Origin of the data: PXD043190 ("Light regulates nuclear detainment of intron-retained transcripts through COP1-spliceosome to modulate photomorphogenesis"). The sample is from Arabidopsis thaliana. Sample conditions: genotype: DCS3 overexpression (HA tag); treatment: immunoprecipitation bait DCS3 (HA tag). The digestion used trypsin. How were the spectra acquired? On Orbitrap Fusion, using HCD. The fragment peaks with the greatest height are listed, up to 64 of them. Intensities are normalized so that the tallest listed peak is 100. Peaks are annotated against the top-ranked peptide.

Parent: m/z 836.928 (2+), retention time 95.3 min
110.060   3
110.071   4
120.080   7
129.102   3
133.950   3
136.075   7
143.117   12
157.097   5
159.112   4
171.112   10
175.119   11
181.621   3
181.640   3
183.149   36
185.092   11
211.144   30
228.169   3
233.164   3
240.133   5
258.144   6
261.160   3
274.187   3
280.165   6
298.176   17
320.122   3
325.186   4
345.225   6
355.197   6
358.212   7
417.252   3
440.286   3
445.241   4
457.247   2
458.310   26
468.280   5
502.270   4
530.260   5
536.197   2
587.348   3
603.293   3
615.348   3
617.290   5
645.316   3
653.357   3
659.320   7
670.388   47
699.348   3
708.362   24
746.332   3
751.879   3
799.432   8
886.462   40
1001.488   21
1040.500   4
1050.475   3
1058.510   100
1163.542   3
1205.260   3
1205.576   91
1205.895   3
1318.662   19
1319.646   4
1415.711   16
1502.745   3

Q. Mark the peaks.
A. 1058.510: y10, 1205.576: y11, 670.388: y6, 886.462: y8, 183.149: int(PL-CO), 211.144: int(PL), 458.310: y4, 708.362: y13^2, 1001.488: y9, 1318.662: y12, 298.176: int(ISP), 1415.711: y13, 143.117: a2, 185.092: int(SP), 175.119: y1, 171.112: b2, 799.432: y7, 358.212: int(PLF), 120.080: Imm-F, 258.144: b3, 355.197: b4, 280.165: int(ISP-H2O), 345.225: y3, 530.260: int(PLFGD), 157.097: int(SP-CO), 617.290: int(PLFGDS), 468.280: b5, 240.133: b3-H2O, 445.241: int(SPLF), 1040.500: y10-H2O, 751.879: y14^2, 440.286: a5, 603.293: y11^2, 274.187: y2, 320.122: int(FGD), 261.160: int(LF), 653.357: y6-NH3, 615.348: b6, 233.164: int(LF-CO), 1502.745: y14

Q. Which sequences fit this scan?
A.
1. GISPLFGDSEPDLAVR [almost certain]

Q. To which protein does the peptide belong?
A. ARM repeat superfamily protein (IMB4, Q8W498), residues 910 to 925 (other genes whose proteins hold it: 3).

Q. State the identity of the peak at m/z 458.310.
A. That peak, m/z 458.310, is y4: the last 4 residues (LAVR), charge 1+.